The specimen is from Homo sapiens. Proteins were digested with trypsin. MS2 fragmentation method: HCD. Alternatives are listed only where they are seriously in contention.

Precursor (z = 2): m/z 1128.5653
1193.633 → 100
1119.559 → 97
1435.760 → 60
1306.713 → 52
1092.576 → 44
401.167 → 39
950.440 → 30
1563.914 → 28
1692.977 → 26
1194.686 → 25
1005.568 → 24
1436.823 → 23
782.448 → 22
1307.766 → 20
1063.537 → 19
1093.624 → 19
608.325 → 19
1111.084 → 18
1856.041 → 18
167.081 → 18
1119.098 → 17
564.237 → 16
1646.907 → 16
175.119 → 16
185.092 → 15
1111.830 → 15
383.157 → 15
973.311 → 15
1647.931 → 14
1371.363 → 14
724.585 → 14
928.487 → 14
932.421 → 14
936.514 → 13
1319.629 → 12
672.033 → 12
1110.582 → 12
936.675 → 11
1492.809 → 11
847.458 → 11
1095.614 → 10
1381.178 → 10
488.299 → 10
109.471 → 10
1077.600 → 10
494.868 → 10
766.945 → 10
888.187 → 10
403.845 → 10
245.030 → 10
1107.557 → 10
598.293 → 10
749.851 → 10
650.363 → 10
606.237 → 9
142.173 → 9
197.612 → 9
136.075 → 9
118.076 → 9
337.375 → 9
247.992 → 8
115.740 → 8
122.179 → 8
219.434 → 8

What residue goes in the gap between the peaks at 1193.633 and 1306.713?
Observed 113.080, residue mass 113.084, matched to leucine or isoleucine (L/I).

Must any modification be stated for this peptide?
Yes. Modification entry: acetylation on the N-terminus.

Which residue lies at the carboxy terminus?
Arginine [R].

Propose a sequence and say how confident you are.
  [Acetyl]-AASEYEKEITSLQNSFQLR: very high, 99%

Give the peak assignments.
[(175.119, "y1"), (650.363, "y5"), (1092.576, "y9"), (1193.633, "y10"), (1306.713, "y11"), (1435.760, "y12"), (928.487, "y15^2"), (185.092, "b2"), (401.167, "b4"), (564.237, "b5"), (1063.537, "y18-17^2"), (167.081, "b2-18"), (383.157, "b4-18"), (1119.559, "precursor-18^2"), (136.075, "Imm-Y")]

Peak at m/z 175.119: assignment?
The peak at m/z 175.119 is y1: the last residue (R), charge 1+.

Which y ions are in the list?
y1, y5, y9, y10, y11, y12 and y15.

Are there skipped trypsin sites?
The peptide has 1, after K7.